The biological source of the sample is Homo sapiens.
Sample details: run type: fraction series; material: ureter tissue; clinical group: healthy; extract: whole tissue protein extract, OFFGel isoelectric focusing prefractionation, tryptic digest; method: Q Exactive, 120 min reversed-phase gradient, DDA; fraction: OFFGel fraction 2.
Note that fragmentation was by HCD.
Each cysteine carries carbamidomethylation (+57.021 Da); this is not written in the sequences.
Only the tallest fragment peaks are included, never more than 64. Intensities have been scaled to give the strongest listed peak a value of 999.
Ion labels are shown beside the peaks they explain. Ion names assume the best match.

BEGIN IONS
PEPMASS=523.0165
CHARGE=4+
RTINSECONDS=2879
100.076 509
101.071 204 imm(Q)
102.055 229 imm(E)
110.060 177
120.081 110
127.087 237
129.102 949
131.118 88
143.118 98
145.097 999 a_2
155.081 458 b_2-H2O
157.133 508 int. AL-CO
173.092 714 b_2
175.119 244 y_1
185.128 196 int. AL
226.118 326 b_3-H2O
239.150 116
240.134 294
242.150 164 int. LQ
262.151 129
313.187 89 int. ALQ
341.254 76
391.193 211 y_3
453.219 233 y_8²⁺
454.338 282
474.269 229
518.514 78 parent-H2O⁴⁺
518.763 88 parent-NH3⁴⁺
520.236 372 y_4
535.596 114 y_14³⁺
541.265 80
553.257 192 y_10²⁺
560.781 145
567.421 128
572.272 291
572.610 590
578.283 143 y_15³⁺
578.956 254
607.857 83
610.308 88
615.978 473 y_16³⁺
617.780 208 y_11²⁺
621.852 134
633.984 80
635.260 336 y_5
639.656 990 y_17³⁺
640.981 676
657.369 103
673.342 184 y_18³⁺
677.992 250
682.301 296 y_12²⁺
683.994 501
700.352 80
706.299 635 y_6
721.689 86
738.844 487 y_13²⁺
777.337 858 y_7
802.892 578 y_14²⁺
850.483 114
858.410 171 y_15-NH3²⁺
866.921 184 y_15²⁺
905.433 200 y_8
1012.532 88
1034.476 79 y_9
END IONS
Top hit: ATALQKLEEAEKAADESER (0.99)
Modifications: none; Matched intensity: 61%; Cleavages seen: 17 of 18